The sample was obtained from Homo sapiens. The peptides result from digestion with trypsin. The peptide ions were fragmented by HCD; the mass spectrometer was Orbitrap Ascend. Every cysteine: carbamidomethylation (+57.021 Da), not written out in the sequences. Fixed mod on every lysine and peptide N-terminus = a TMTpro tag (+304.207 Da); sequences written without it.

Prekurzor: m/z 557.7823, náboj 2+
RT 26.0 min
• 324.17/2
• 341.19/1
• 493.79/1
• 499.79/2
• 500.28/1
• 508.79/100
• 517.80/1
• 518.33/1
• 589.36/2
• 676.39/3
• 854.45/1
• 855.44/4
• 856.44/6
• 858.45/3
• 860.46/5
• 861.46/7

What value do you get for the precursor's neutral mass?
1113.550 Da. Working: subtract the proton mass 1.00728 from the m/z, then multiply by 2.

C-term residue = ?
R (arginine).

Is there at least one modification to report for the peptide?
The answer is yes: phosphorylation on S6.

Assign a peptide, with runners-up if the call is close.
NVASPS(+79.97)R [0.85] / NVAS(+79.97)PSR [0.05]

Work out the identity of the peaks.
508.79 → p-H3PO4^2
676.39 → b4
589.36 → b3
341.19 → y3-H3PO4
518.33 → b2

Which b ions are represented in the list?
b2, b3 and b4.